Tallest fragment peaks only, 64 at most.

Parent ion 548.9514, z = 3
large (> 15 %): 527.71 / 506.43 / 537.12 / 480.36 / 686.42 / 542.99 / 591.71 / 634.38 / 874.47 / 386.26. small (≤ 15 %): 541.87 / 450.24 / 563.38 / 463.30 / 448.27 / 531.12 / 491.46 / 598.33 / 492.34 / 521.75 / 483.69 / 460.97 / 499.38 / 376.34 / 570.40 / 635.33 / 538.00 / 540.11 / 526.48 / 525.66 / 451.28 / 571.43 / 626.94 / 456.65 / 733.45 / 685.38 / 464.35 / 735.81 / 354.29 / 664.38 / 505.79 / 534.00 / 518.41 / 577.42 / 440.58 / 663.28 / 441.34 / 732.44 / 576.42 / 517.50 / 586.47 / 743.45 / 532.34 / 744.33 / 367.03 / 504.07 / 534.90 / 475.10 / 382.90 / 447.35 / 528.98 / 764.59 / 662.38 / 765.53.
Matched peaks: 450.24 is y4; 563.38 is y5 +L; 634.38 is y6 +A; 386.26 is y7^2+ +H; 480.36 is y9^2+ +GM; 686.42 is b4; 743.45 is b5 +G; 874.47 is b6 +M; 506.43 is b7^2+ +H; 541.87 is b8^2+ +A; 598.33 is b9^2+ +L; 542.99 is parent-H2O^3+; 451.28 is y4 M+1; 635.33 is y6 M+1
Candidate sequences:
* [TMT6plex]-LVEDGMHALGAM[Oxidation]R (prob. 99%)
Formula: C66[13C]4H118N19[15N]O21S2 | Bond coverage: 6 of 12 | Source protein: Vacuolar fusion protein MON1 homolog B (MON1B, Q7L1V2) | Observed mass: 1643.832 Da | Order not shown by the fragments: L1-D4, G10-R13

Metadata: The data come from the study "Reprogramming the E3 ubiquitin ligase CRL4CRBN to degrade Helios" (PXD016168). The analysed material came from Homo sapiens. Experimental condition: run type: fraction series; strain: Jurkat; material: cells; health: T-cell acute lymphoblastic leukemia cell line; time: 4 hours; tmt channels: vehicle (DMSO) x3, ALV1 1 µM, ALV2 1 µM; fraction: 13. The enzyme used for digestion was trypsin. The spectra come from Orbitrap Fusion Lumos, and fragmentation was by CID. Fragment masses are of low resolution, good to about 0.5 m/z.